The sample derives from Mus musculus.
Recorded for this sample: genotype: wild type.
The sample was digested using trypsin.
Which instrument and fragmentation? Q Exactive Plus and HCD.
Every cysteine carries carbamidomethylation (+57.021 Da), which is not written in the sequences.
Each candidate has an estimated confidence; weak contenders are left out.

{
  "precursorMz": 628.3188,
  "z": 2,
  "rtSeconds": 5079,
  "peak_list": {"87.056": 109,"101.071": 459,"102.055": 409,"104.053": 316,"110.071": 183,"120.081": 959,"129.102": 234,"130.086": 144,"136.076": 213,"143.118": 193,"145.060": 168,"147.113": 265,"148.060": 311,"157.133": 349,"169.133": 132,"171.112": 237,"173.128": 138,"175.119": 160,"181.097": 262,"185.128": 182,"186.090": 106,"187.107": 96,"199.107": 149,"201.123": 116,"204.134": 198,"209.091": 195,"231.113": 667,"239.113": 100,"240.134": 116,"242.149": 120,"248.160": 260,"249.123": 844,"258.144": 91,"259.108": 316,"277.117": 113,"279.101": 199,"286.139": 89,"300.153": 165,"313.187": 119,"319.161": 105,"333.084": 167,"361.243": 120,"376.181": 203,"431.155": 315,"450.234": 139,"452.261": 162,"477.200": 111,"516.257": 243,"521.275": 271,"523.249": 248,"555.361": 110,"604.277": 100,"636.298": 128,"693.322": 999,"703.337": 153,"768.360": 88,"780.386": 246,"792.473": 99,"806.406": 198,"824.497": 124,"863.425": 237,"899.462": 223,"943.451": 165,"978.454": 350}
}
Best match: ALQYGTVFGN(deam)GK
How sure: 0.99
Mods: deamidation on N10 | Chemical formula: C57H86N14O18 | Calculated mass: 1254.6245 Da | Bonds covered: 8 of 11 | Protein's organism: Mus musculus | Order not fixed by the main ion series: A1-L2, G5-V7
Fragment annotation: immonium F = 120.081; immonium Q = 101.071; a2 = 157.133; y1 = 147.113; y5 = 523.249; y8 = 780.386; b8-NH3 = 863.425; y1-H2O = 129.102; immonium Y = 136.076; y4 = 376.181; y2 = 204.134; b2 = 185.128; y9 = 943.451; y1-NH3 = 130.086; b3 = 313.187; GTV-H2O internal = 240.134; y3 = 319.161; y2-NH3 = 187.107; GTV internal = 258.144